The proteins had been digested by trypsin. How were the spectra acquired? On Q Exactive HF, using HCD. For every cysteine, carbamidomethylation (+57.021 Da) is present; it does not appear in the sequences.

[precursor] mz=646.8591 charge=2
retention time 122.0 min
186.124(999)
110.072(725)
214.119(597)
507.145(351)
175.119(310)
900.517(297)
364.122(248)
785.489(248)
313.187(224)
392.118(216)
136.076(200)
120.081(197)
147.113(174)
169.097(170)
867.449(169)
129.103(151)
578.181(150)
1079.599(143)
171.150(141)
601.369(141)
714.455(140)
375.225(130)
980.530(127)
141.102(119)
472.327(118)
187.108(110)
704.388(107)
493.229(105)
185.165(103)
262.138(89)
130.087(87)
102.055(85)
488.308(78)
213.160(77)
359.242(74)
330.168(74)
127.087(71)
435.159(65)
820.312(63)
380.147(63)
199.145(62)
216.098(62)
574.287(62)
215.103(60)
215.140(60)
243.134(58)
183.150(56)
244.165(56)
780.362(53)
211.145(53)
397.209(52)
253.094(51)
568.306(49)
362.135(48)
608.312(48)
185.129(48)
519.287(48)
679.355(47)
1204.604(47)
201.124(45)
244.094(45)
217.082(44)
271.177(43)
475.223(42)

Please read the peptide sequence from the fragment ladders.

The precursor appears at m/z 646.8591 with charge 2+; its neutral mass is 1291.704 Da.

Take water plus a proton (19.018) as the start and read the y series from the C-terminus:
y1 147.113: +128.095 = K
y2 262.138: +115.025 = D
y3 375.225: +113.087 = L/I
y4 488.308: +113.083 = L/I
y6 704.388: +216.080 = possibly D + T, or E + S (order not shown)
y7 867.449: +163.061 = Y
y8 980.530: +113.081 = L/I
y9 1079.599: +99.069 = V
Remainder from the last y ion to MH+: 213.11 = possibly G + R, or N + V (order not shown)

b ladder, read from the N-terminal end, beginning with a proton (1.007):
b2 214.119: +213.112 = possibly G + R, or N + V (order not shown)
b3 313.187: +99.068 = V

So far the sequence reads <gap 213.112>VLY<gap 216.080>LLDK, with masses in place of the unread parts. Each L may be isoleucine.

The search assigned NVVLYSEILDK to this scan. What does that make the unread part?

The gap of 213.112 is NV, calculated 213.111.
The gap of 216.080 is SE, calculated 216.075.
Total: 1291.702 Da calculated, 1291.704 Da from the precursor.

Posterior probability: 99%
Peak assignments: 147.11 y(1); 262.14 y(2); 375.23 y(3); 488.31 y(4); 704.39 y(6); 867.45 y(7); 980.53 y(8); 1079.60 y(9); 214.12 b(2); 313.19 b(3); 129.10 y(1)-H2O; 130.09 y(1)-NH3; 186.12 a(2); 330.17 SEI internal; 362.14 YSE-H2O internal; 380.15 YSE internal; 493.23 LYSE internal; 102.06 immonium E; 136.08 immonium Y